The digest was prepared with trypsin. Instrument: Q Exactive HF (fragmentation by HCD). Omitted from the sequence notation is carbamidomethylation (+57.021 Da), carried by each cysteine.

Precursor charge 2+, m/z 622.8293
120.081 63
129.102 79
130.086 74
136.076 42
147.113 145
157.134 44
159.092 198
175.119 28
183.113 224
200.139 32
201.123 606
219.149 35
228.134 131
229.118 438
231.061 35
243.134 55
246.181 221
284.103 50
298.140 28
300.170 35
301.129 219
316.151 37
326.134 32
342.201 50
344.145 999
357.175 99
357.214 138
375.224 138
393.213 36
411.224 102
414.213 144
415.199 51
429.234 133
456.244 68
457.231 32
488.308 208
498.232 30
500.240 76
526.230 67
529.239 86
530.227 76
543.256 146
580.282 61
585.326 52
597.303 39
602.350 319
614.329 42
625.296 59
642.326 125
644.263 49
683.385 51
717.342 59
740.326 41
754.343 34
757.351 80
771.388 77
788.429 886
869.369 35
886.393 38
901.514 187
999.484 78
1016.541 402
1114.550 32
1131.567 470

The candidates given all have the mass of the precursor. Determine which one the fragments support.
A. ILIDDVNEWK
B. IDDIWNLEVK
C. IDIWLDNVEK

B, IDDIWNLEVK.

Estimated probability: 99%
Peak assignments: y1+ (147.113), y2+ (246.181), y3+ (375.224), y4+ (488.308), y5+ (602.350), y6+ (788.429), y7+ (901.514), y8+ (1016.541), y9+ (1131.567), b2+ (229.118), b3+ (344.145), b4+ (457.231), b6+ (757.351), b8+ (999.484), y1-H2O+ (129.102), y1-NH3+ (130.086), y3-H2O+ (357.214), y5-NH3+ (585.326), y9-NH3+ (1114.550), b3-H2O+ (326.134), b5-H2O+ (625.296), b6-NH3+ (740.326), a2+ (201.123), a3+ (316.151), a4+ (429.234), internal NL-CO (200.139), internal NL (228.134), internal DD (231.061), internal LE (243.134), internal IW (300.170), internal WN (301.129), internal LEV (342.201), internal NLE (357.175), internal IWN (414.213), internal DIW (415.199), internal NLEV (456.244), internal DIWN (529.239), internal DDIW (530.227), internal WNLE (543.256), immonium W (159.092)